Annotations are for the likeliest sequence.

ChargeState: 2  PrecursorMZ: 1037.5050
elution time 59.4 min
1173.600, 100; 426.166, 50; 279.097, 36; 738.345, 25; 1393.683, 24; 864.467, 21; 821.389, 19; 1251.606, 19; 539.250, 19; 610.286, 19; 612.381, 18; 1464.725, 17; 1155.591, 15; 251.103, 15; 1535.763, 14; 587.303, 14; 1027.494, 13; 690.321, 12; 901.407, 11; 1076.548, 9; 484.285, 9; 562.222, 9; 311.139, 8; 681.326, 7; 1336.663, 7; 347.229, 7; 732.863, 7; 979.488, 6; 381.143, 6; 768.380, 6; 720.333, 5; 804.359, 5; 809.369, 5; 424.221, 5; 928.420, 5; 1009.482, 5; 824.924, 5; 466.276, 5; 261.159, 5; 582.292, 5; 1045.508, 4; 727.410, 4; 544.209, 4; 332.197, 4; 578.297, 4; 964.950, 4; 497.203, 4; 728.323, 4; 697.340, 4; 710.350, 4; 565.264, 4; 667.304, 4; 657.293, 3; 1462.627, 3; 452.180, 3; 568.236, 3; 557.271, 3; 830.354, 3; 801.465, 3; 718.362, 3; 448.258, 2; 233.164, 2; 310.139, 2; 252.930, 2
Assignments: {"347.229": "y3", "484.285": "y4", "612.381": "y5", "727.410": "y6", "864.467": "y7", "979.488": "y8", "1076.548": "y9", "1173.600": "y10", "587.303": "y10++", "1336.663": "y11", "1393.683": "y12", "697.340": "y12++", "1464.725": "y13", "732.863": "y13++", "1535.763": "y14", "768.380": "y14++", "824.924": "y15++", "279.097": "b2", "426.166": "b3", "539.250": "b4", "610.286": "b5", "681.326": "b6", "738.345": "b7", "901.407": "b8", "1462.627": "b13", "466.276": "y4-H2O", "1155.591": "y10-H2O", "578.297": "y10-H2O++", "720.333": "b7-H2O", "251.103": "a2", "582.292": "a5", "710.350": "a7", "233.164": "internal-FL-CO", "261.159": "internal-FL", "310.139": "internal-PPD", "311.139": "internal-YF", "332.197": "internal-FLA", "424.221": "internal-YFL", "562.222": "internal-PPDHD", "690.321": "internal-PPDHDK"}
Possible sequences: {"DYFLAAGYPPDHDKHTVK": "firm"}
Mods: none
Formula: C96H136N24O28
Calculated monoisotopic mass: 2072.9956 Da
Precursor error: -0.1 ppm
Explained intensity: 80%
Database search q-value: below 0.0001
Observed mass: 2072.995 Da
Stretches of unproven order: D1-Y2, T16-K18

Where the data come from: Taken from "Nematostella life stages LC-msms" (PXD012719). organism=Nematostella vectensis. Proteins were cut into peptides with trypsin. Note that the data were acquired on Q Exactive with HCD fragmentation.